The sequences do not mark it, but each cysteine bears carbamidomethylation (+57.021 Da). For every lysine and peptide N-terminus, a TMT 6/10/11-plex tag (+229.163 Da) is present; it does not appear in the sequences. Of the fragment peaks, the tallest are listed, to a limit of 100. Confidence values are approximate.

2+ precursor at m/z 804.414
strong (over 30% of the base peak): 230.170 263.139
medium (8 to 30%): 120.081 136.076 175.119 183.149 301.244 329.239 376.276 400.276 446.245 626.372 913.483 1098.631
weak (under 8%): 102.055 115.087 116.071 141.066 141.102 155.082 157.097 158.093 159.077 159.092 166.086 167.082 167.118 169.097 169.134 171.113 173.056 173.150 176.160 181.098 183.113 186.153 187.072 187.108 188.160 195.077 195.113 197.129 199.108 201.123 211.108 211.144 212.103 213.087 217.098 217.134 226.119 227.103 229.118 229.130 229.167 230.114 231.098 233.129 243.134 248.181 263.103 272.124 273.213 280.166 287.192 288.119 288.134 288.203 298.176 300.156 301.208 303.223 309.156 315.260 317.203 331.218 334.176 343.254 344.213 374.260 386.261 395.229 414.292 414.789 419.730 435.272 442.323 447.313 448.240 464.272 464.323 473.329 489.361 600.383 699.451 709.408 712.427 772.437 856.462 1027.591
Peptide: VAPETEGVFDAPF (99%)
Elemental formula: C72[13C]4H111N14[15N]O23
Theoretical neutral mass: 1606.8082 Da
Bond coverage: 8 of 12
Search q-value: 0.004
Protein's organism: Emiliania huxleyi
Precursor neutral mass: 1606.813 Da
Order taken from the database: P3-E4, T5-E6, V8-D10
Peak labels:
immonium E 102.055
immonium F 120.081
y1 166.086
tag ion 230.170
y2 263.139
TEG internal 288.119
a1 301.244
b1 329.239
y3 334.176
b2 400.276
b4 626.372
b5-H2O 709.408
b6 856.462
b7 913.483

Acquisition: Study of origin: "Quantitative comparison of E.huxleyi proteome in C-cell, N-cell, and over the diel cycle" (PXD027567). The specimen is from Emiliania huxleyi. For digestion, trypsin was used. The peptide ions were fragmented by HCD; the mass spectrometer was Q Exactive HF.